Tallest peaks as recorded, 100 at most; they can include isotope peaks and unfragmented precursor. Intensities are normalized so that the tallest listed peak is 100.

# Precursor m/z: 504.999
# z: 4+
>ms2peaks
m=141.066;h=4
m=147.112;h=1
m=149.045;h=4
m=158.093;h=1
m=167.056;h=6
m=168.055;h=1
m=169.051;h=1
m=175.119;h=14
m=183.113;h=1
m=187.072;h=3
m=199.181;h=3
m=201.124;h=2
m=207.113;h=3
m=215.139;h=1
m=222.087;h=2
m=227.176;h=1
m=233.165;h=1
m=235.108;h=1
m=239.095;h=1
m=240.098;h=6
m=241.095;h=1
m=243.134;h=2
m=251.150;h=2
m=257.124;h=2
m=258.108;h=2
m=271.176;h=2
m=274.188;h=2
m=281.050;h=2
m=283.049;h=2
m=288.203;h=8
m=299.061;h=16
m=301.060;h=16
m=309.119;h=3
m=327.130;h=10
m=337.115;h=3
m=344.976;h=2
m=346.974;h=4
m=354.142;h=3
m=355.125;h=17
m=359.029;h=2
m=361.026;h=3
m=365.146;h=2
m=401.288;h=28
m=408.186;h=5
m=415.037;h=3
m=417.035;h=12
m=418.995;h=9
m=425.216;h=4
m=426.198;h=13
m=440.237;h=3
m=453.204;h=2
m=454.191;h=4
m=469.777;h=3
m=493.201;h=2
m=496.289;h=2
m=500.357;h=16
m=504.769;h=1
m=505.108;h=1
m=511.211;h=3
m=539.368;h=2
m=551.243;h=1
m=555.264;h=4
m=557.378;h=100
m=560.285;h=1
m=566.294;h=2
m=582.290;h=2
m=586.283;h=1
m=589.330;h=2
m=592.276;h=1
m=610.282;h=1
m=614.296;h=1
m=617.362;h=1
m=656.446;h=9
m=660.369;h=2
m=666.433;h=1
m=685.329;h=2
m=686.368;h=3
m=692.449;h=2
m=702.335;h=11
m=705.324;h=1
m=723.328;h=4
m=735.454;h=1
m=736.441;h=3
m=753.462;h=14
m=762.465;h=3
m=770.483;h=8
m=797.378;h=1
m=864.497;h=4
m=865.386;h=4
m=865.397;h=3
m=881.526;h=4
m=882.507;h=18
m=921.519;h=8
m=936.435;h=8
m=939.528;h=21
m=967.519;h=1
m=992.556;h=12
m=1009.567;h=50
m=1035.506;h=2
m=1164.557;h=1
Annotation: y1 +R (175.119) | y3 +QH (440.237) | y4 +D (555.264) | y5 +F (702.335) | y6 +Y (865.397) | y7 +A (936.435) | y8 +V (1035.506) | b2 +IH (251.150) | y1-NH3 (158.093) | b5-H2O (551.243) | b6-NH3 (723.328)
Top candidate: IHC[Carbamidomethyl]GTK[Carbamyl]LEVAYFDQHR
Match confidence: 0.20
Also possible: [Carbamyl]-IHC[Carbamidomethyl]GTKLEVAYFDQHR 0.20
Same sequence; the site is what is uncertain.
Precursor neutral mass: 2015.967 Da

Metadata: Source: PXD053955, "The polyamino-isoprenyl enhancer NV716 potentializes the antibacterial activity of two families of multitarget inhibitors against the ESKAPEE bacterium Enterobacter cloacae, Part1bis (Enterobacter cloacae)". Sampled organism(s): Enterobacter cloacae. Sample details: strain: ATCC 23355; material: cell lysate; extract: streptavidin enrichment of click-labelled proteins. Digestion: trypsin. Instrument: Q Exactive Plus. Fragment peaks have been charge-reduced to 1+ wherever their charge could be determined.